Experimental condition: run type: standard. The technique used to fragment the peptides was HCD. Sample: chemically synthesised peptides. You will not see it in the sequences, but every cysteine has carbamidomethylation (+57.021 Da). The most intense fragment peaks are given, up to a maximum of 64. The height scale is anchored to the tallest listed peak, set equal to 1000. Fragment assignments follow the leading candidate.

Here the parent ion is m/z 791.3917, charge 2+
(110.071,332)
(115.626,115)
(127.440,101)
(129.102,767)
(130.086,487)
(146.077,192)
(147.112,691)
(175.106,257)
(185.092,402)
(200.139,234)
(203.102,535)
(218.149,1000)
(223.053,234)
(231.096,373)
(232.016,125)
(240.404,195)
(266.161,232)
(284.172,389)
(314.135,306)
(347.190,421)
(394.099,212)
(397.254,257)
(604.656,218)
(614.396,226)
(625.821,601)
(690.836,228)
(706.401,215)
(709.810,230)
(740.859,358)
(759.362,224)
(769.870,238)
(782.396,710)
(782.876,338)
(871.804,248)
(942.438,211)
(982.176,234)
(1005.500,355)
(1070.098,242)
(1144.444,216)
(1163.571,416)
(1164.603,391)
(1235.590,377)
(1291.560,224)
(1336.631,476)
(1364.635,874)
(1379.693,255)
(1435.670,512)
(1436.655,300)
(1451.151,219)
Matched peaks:
147.112	y1 +K
218.149	y2 +A
347.190	y3 +E
625.821	y11^2
1379.693	y12 +E
740.859	y13^2 +T
203.102	b2 +TT
759.362	b7
1005.500	b9 +VF
1235.590	b11 +TE
1364.635	b12 +E
1435.670	b13 +A
129.102	y1-H2O
130.086	y1-NH3
200.139	y2-H2O
185.092	b2-H2O
314.135	b3-H2O
175.106	a2
1336.631	a12
782.396	p-H2O^2
782.876	p-NH3^2
231.096	internal TE
Peptide: TTESPSRVFTEEAK (confidence 0.99)
Mods: none
Formula: C67H108N18O26
Intensity explained: 62%